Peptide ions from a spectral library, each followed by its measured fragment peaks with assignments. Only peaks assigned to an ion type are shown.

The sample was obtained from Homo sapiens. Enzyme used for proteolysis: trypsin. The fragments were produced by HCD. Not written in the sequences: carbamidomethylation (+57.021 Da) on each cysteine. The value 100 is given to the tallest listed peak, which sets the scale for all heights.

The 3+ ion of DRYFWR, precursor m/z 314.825
```
120.081,77.5 "imm. F"
136.076,24.4 "imm. Y"
157.109,1.2 "y1-18"
158.093,2.0 "y1-17"
159.092,8.4 "imm. W"
172.590,7.0 "y2-17^2+"
175.120,16.6 "y1"
254.638,3.0 "y3^2+"
255.110,21.0 "b2-17"
272.136,38.7 "b2"
320.174,2.0 "internal RY"
343.188,1.3 "y2-18"
344.172,6.0 "y2-17"
361.199,100.0 "y2"
407.205,14.4 "a3"
414.219,2.6 "y5^2+"
417.189,2.1 "b3-18"
435.200,55.6 "b3"
508.269,15.6 "y3"
554.275,3.1 "a4"
582.268,6.9 "b4"
671.332,1.4 "y4"
```
Confidence: 0.98

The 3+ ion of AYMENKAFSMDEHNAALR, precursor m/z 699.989
```
110.072,25.1 "imm. H"
120.081,11.0 "imm. F"
136.076,52.5 "imm. Y"
175.120,29.4 "y1"
207.113,100.0 "a2"
219.113,4.8 "internal AF"
233.096,5.1 "internal ME-28"
235.108,64.6 "b2"
243.146,10.1 "internal NK"
261.090,16.9 "internal ME"
341.194,34.0 "y6^2+"
359.241,14.3 "y3"
366.149,10.9 "b3"
375.134,5.0 "internal MEN"
396.710,22.8 "y7-18^2+"
405.716,23.6 "y7^2+"
430.277,17.9 "y4"
463.228,11.4 "y8^2+"
503.227,5.4 "internal MENK"
528.748,5.7 "y9^2+"
544.322,68.6 "y5"
572.269,31.3 "y10^2+"
621.956,19.9 "y16^3+"
622.286,28.9 "y16^3+ 13C"
645.798,24.9 "y11^2+"
676.310,12.6 "y17^3+"
676.646,24.2 "y17^3+ 13C"
693.992,5.8 "precursor-18^3+"
694.321,19.2 "precursor-17^3+"
745.369,20.7 "y13^2+"
745.870,22.0 "y13^2+ 13C"
802.383,28.5 "y14^2+"
810.426,19.0 "y7"
858.402,17.0 "y15-17^2+"
866.913,21.5 "y15^2+"
905.877,4.9 "b16^2+"
923.918,10.6 "y16-17^2+"
925.453,20.7 "y8"
932.432,46.9 "y16^2+"
1042.470,4.3 "b9"
1056.493,15.5 "y9"
1143.521,34.6 "y10"
1290.595,23.2 "y11"
1361.637,16.9 "y12"
```
Confidence: 0.99